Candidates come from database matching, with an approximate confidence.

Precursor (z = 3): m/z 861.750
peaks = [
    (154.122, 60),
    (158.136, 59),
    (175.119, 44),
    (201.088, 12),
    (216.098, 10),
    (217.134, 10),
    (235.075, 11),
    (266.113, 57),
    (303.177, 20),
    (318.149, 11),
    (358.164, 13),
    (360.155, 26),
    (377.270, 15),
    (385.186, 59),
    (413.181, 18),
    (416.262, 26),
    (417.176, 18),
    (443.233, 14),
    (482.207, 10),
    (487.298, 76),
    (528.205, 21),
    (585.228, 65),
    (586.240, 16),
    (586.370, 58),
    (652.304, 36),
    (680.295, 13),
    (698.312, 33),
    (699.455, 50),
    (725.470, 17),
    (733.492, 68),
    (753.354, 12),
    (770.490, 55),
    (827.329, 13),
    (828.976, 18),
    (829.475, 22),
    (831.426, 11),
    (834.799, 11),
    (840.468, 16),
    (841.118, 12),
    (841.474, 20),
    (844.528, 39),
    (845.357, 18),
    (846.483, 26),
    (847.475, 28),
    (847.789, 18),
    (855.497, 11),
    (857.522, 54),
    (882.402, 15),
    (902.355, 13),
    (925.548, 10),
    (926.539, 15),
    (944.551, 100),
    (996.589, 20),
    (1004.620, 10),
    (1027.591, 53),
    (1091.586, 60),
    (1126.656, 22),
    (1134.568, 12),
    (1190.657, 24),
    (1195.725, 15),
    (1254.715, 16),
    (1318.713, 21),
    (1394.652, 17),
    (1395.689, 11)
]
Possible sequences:
- QGPFDGLMGFSQGAVM[+15.9949]SSALVALQR (confidence 90%)
Monoisotopic mass: 2582.2621 Da
Matched intensity: 55%
From protein: Serine hydrolase domain-containing protein (CHLRE_11g467682v5, A0A2K3D7P5)
Residues: 110-134
Order not fixed by the main ion series: Q1-Q12, G13-A14
Marked peaks: 175.119 y(1), 216.098 internal SQ, 235.075 internal M[+15.9949]S, 266.113 b(3)-NH3, 303.177 y(2), 318.149 internal AVM[+15.9949], 360.155 internal PFD, 413.181 b(4)-NH3, 416.262 y(3), 417.176 internal GPFD, 487.298 y(4), 528.205 b(5)-NH3, 585.228 b(6)-NH3, 586.370 y(5), 698.312 b(7)-NH3, 699.455 y(6), 770.490 y(7), 857.522 y(8), 926.539 y(9)-H2O, 944.551 y(9), 1027.591 y(10)-CH4SO, 1091.586 y(10), 1126.656 y(11)-CH4SO, 1190.657 y(11), 1254.715 y(13)-CH4SO, 1318.713 y(13)

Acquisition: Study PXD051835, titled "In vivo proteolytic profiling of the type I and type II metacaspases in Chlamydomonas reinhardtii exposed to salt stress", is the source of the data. Source organism: Chlamydomonas reinhardtii. The study maps in vivo protease substrates of the two metacaspases (type I and type II) of the green alga Chlamydomonas reinhardtii under standard conditions and salt stress. Wild type and each metacaspase mutant were differentially labelled at protein N-termini, mixed 1:1, and N-terminal peptides enriched, giving four mixed samples (two mutants by two conditions). Sample conditions: material: cells; extract: N-terminal peptides enriched by strong cation exchange; mix: wild type (light label) and metacaspase mutant (heavy label). The digesting enzyme was trypsin. MS2 spectra: HCD, acquired on Q Exactive HF.